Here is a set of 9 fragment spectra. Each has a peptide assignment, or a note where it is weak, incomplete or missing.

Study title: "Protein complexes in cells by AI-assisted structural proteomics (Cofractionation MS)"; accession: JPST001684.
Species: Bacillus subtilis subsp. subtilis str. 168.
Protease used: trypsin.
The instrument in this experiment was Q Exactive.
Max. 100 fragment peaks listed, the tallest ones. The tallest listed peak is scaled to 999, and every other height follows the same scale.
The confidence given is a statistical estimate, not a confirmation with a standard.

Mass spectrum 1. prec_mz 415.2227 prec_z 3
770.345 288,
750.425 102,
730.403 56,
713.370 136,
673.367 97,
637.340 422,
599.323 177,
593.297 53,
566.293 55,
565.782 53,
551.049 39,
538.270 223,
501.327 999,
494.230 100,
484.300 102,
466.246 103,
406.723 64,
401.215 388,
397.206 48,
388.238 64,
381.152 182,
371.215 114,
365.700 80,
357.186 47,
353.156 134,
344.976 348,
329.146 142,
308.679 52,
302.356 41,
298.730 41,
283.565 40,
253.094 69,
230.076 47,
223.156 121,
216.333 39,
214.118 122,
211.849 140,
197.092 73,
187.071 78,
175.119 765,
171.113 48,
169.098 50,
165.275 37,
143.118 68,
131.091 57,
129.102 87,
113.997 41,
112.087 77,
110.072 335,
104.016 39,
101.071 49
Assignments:
mz,ion
175.119,y1 +R
401.215,y3 +PE
538.270,y4 +H
637.340,y5 +V
750.425,y6 +I
565.782,y10++
171.113,b2 +IG
494.230,b5 +ADH
143.118,a2
381.152,internal GADH
110.072,imm(H)
112.087,imm(R-NH3)
Assignment: IGADHIVHPER 99%
Monoisotopic mass: 1242.6469 Da
Order taken from the database: A3-H5, P9-E10

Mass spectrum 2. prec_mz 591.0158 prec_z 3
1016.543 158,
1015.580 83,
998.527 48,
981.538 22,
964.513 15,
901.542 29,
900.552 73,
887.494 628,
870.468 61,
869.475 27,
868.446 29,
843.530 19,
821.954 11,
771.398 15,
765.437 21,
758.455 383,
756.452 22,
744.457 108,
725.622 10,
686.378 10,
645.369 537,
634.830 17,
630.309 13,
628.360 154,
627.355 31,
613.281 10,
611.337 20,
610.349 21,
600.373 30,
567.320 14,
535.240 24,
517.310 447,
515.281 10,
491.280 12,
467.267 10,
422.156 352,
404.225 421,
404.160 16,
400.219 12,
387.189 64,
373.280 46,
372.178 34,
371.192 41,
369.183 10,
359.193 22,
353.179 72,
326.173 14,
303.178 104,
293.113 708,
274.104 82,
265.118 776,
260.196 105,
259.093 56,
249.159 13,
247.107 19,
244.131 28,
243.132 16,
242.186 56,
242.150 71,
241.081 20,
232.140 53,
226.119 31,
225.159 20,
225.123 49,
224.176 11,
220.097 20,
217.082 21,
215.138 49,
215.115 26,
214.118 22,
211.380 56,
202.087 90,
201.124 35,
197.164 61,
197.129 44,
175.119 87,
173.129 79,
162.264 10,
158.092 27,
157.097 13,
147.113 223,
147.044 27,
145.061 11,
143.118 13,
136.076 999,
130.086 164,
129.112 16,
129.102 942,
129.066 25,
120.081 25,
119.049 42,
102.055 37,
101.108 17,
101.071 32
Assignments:
mz,ion
147.113,y1 +K
260.196,y2 +L
242.150,b2 +IQ
129.102,y1-H2O
130.086,y1-NH3
242.186,y2-H2O
756.452,y14-H2O++
225.123,b2-NH3
326.173,b3-NH3
869.475,b8-H2O
101.071,imm(Q)
101.108,imm(K)
102.055,imm(E)
Assignment: IQTESKSITKPALNLK 45%; IQTESKSITKPALNIK 45%
These differ only by I and L, which have the same mass.

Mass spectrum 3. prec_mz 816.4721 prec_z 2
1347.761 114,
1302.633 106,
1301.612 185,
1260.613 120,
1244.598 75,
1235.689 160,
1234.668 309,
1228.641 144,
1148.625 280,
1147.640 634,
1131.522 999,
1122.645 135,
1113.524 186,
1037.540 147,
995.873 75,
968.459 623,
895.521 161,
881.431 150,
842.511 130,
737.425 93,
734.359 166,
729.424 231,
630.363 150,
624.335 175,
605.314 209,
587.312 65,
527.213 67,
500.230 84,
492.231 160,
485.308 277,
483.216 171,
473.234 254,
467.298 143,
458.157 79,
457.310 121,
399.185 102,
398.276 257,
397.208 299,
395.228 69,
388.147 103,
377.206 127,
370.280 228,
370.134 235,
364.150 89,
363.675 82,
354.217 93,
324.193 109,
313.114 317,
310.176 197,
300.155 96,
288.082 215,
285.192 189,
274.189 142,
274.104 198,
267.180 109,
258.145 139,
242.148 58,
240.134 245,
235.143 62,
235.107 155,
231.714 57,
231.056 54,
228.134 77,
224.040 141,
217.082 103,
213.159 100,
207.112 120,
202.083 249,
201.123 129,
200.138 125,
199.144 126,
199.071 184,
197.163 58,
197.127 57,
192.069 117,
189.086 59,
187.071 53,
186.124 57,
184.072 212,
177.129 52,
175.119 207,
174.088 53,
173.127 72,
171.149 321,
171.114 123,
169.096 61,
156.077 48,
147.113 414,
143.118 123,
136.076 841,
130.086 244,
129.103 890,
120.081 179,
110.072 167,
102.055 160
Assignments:
mz,ion
147.113,y1 +K
310.176,y2 +Y
397.208,y3 +S
624.335,y5 +NI
737.425,y6 +I
1147.640,y10
1234.668,y11 +S
1347.761,y12 +L
186.124,b2 +KG
285.192,b3 +V
398.276,b4 +L
485.308,b5 +S
895.521,b9
1122.645,b11 +IN
129.103,y1-H2O
130.086,y1-NH3
169.096,b2-NH3
267.180,b3-H2O
467.298,b5-H2O
370.280,a4
457.310,a5
136.076,imm(Y)
Assignment: KGVLSPVVDINISYK 99%
Monoisotopic mass: 1630.9294 Da
Order taken from the database: K1-G2, P6-D9

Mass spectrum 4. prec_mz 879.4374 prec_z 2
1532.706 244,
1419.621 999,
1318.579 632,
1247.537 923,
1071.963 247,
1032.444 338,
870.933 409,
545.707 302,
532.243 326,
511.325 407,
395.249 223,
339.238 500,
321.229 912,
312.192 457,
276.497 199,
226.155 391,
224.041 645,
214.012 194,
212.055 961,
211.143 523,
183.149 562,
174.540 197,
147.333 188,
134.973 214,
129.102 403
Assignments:
mz,ion
532.243,y4
1032.444,y8
1247.537,y10 +SQ
1318.579,y11 +A
1419.621,y12 +T
1532.706,y13 +I
226.155,b2 +KP
339.238,b3 +I
511.325,b5 +TA
321.229,b3-H2O
183.149,internal PI-CO
211.143,internal PI
Assignment: KPITASQEELEENNR 90%
Monoisotopic mass: 1756.8592 Da
Order taken from the database: K1-P2, S6-Q7, E8-E11, E12-R15

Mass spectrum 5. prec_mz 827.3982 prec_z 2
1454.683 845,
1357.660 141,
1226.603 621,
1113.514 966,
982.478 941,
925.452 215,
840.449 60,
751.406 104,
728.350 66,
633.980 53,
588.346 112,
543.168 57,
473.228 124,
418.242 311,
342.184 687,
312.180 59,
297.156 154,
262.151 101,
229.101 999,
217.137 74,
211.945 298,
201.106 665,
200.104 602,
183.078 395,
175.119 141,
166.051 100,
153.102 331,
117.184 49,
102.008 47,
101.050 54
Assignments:
mz,ion
175.119,y1 +R
262.151,y2 +S
418.242,y4 +GV
588.346,y6 +GI
751.406,y7 +Y
925.452,y8 +C[+71.0371]
982.478,y9 +G
1113.514,y10 +M
1226.603,y11 +L
1454.683,y13 +PM
200.104,b2 +AQ
297.156,b3 +P
183.078,b2-NH3
201.106,internal PM-CO
229.101,internal PM
342.184,internal PML
473.228,internal PMLM
Assignment: AQPMLMGC[+71.0371]YGIGVSR 90%

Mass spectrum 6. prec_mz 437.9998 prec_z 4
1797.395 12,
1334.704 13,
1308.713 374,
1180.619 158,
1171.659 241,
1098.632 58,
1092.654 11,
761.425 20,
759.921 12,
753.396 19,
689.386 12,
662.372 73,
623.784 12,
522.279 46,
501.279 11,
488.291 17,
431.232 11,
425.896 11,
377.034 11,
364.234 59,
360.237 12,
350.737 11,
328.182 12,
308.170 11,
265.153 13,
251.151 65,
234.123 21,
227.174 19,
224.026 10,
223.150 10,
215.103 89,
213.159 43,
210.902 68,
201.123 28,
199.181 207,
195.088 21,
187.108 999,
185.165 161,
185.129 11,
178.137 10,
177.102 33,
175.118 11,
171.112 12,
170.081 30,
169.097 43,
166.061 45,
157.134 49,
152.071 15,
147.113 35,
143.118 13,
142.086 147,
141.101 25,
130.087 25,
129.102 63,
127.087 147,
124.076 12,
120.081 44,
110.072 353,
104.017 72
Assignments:
mz,ion
147.113,y1 +K
360.237,y3 +GR
488.291,y4 +Q
501.279,y8++
1171.659,y10 +GL
1308.713,y11 +H
215.103,b2 +DV
328.182,b3 +L
129.102,y1-H2O
130.087,y1-NH3
187.108,a2
143.118,internal GL-CO
171.112,internal GL
185.165,internal VL-CO
195.088,internal HG
199.181,internal LI-CO
213.159,internal VL
227.174,internal LI
251.151,internal IH
308.170,internal IHG
364.234,internal LIH
110.072,imm(H)
Assignment: DVLIHGLIRDEQGRK 99%
Monoisotopic mass: 1747.9693 Da
Order taken from the database: D1-V2, G6-L7, I8-E11, G13-R14

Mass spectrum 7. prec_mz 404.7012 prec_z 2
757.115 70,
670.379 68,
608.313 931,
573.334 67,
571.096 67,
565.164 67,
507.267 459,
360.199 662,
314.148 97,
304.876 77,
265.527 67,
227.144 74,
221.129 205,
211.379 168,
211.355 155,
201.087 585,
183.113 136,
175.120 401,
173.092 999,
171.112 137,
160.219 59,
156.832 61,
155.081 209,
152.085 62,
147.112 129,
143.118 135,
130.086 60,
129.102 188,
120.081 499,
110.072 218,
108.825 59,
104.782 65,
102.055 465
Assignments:
mz,ion
175.120,y1 +R
360.199,y3 +GQ
507.267,y4 +F
608.313,y5 +T
201.087,b2 +AE
173.092,a2
102.055,imm(E)
120.081,imm(F)
Assignment: AETFGQR 90%
Monoisotopic mass: 807.3875 Da
Order taken from the database: A1-E2, G5-Q6

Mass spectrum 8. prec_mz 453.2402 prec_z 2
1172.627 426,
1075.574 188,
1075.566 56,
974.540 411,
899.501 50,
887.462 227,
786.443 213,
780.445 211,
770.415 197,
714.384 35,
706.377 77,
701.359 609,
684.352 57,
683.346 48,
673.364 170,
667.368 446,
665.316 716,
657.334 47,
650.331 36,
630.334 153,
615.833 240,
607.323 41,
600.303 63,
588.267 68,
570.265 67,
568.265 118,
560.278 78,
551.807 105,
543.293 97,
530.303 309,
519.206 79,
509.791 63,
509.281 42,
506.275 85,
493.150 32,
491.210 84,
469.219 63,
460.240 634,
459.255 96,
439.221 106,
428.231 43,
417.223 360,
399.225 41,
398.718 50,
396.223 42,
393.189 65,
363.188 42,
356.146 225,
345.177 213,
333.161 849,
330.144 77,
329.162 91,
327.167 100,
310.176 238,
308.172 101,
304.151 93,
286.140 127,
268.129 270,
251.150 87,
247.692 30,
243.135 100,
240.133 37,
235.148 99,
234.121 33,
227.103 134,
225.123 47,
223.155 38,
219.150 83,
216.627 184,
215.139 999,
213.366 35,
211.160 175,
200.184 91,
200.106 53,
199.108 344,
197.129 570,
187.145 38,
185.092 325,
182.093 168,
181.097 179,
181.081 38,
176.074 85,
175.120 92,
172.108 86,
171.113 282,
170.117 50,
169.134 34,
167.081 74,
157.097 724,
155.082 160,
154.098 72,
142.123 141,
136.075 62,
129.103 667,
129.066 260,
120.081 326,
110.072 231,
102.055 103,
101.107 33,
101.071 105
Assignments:
mz,ion
363.188,y3 +SEK
460.240,y4 +P
706.377,y6 +FV
200.106,b2 +QA
543.293,b5 +FVP
129.103,y1-H2O
345.177,y3-H2O
182.093,b2-H2O
329.162,b3-H2O
330.144,b3-NH3
428.231,b4-H2O
101.071,a1
172.108,a2
101.107,imm(K)
102.055,imm(E)
120.081,imm(F)
Assignment: QAFVPSEK 90%
Monoisotopic mass: 904.4654 Da
Order taken from the database: Q1-A2, F3-V4, S6-K8

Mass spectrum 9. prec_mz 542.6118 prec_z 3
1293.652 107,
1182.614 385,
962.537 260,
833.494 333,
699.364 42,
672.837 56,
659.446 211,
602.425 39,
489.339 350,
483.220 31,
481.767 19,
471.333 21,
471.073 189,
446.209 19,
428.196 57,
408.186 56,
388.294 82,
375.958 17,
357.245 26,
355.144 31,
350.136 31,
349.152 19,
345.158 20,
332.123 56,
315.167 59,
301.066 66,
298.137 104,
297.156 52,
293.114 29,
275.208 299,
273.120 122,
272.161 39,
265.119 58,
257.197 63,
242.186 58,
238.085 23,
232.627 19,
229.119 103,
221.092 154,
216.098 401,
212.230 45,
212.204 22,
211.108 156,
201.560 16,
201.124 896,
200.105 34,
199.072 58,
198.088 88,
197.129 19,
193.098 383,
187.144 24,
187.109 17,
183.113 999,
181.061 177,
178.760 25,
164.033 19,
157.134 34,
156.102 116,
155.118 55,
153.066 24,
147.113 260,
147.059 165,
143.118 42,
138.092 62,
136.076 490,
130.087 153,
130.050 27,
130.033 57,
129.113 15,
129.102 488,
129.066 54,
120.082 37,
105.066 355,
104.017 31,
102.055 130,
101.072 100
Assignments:
mz,ion
147.113,y1 +K
275.208,y2 +K
388.294,y3 +I
489.339,y4 +T
602.425,y5 +I
659.446,y6 +G
833.494,y7 +C[+71.0371]
962.537,y8 +E
481.767,y8++
1182.614,y10 +GY
699.364,y12++ +SQ
229.119,b2 +EV
129.102,y1-H2O
130.087,y1-NH3
257.197,y2-H2O
471.333,y4-H2O
1293.652,y11-NH3
211.108,b2-H2O
298.137,b3-H2O
483.220,b5-H2O
102.055,a1
201.124,a2
187.109,internal VS
193.098,internal GY-CO
198.088,internal SQ-H2O
216.098,internal SQ
221.092,internal GY
242.186,internal IK
265.119,internal YE-CO
272.161,internal GIT
273.120,internal SQG
293.114,internal YE
297.156,internal VSQ-H2O
315.167,internal VSQ
332.123,internal GYE-H2O
345.158,internal C[+71.0371]GI
349.152,internal QGY
350.136,internal GYE
446.209,internal C[+71.0371]GIT
101.072,imm(Q)
136.076,imm(Y)
Assignment: EVSQGYEC[+71.0371]GITIKK 90%